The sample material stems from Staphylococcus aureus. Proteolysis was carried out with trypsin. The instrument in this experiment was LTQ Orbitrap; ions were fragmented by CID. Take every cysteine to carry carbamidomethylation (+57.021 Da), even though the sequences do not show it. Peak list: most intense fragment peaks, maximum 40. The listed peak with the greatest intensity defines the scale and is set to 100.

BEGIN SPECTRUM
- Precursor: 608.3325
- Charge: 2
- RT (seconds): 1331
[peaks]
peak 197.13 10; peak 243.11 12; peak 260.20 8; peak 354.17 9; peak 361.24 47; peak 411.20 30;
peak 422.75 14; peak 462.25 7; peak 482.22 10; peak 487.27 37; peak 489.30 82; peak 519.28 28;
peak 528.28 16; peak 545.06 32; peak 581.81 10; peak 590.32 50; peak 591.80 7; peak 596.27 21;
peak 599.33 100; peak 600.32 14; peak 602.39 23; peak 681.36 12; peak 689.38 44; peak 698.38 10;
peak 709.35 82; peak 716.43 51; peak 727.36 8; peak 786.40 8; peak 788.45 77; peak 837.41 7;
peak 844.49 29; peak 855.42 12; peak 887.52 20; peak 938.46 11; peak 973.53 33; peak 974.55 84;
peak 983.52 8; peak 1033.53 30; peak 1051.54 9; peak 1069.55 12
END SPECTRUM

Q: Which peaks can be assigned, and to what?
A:
* 260.20 = y2
* 361.24 = y3
* 489.30 = y4
* 602.39 = y5
* 716.43 = y6
* 844.49 = y7
* 422.75 = y7++
* 973.53 = y8
* 487.27 = y8++
* 727.36 = b6
* 855.42 = b7
* 1069.55 = b9
* 354.17 = b3-H2O
* 482.22 = b4-H2O
* 596.27 = b5-H2O
* 709.35 = b6-H2O
* 837.41 = b7-H2O
* 938.46 = b8-H2O
* 1051.54 = b9-H2O
* 599.33 = prec-H2O++
* 243.11 = internal-QN

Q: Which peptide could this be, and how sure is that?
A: EIEQNIQTLK
ID confidence: 99%

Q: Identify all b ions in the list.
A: b6, b7 and b9.

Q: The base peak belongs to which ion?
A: The ion at m/z 599.33 is prec-H2O++, corresponding to the whole peptide after loss of water.